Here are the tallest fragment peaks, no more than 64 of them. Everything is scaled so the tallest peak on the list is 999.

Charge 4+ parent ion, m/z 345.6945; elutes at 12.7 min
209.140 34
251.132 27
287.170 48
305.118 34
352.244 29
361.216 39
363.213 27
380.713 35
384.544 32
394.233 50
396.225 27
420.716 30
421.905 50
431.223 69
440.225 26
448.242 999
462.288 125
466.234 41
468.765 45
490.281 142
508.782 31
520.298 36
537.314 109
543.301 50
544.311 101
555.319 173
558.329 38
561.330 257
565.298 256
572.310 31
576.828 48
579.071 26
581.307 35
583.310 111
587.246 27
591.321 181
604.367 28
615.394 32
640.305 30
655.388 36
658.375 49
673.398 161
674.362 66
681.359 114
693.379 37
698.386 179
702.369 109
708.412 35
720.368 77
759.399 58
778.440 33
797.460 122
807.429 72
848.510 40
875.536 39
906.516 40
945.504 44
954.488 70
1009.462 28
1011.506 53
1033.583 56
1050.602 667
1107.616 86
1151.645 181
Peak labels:
361.22 y3
431.22 y4-NH3
448.24 y4
468.77 y8-NH3²⁺
490.28 int. PRVH
544.31 y5-NH3
555.32 a5
561.33 y5
565.30 b5-H2O
583.31 b5
681.36 y6-NH3
698.39 y6
797.46 y7
1033.58 y9-NH3
1050.60 y9
1151.65 y10
Assignment: VETPRVHISSVR
ID confidence: 99%
Mods: none | Formula: C59H102N20O18 | Calculated monoisotopic mass: 1378.7681 Da | Matched intensity: 59% | Bond coverage: 7 of 11 | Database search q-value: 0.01 | Protein match: Neurofilament light polypeptide (Nefl, P19527) | Location: 19-30 | Species: Rattus norvegicus | Precursor neutral mass: 1378.749 Da | Order not shown by the fragments: V1-E2, P4-R5, S10-R12

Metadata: Sample origin: Rattus norvegicus. The sample: material: striatal slice releasate; extract: C18 microbead capture. Enzyme field: none; sample not digested. Instrument: timsTOF Pro 2.